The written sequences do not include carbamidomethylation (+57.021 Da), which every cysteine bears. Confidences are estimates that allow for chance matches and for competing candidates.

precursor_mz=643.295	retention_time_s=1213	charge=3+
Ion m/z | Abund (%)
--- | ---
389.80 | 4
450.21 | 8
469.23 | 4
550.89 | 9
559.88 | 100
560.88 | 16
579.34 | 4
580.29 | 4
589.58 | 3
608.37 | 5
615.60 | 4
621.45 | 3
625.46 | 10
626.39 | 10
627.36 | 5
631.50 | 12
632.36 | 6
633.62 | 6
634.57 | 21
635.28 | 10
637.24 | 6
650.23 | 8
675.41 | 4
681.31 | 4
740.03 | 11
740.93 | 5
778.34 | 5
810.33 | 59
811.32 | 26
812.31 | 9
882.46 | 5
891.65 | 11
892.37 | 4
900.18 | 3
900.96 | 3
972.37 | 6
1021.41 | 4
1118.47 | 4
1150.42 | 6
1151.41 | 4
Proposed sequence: YREMTEPGGEKAESSEK
Probability correct: 99%
Theoretical neutral mass: 1926.8629 Da
Matched intensity: 62%
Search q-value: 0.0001
Precursor neutral mass: 1926.863 Da
Fragment matches: 450.21: y4; 579.34: y5; 650.23: y6; 778.34: y7; 389.80: y7 2+; 1118.47: y11; 559.88: y11 2+; 580.29: b4; 681.31: b5; 810.33: b6; 1150.42: b10; 740.03: b13 2+; 891.65: b16 2+; 550.89: y11-H2O 2+; 811.32: b6 iso1; 1151.41: b10 iso1

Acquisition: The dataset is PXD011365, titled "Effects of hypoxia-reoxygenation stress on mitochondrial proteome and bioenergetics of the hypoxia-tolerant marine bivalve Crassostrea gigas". Biological source: Magallana gigas. Sample details: material: gill mitochondria; extract: phosphoprotein-enriched mitochondrial proteins. Enzymatic digestion was performed using trypsin. Ion dissociation was performed by CID. Fragment m/z values are accurate only to about 0.5.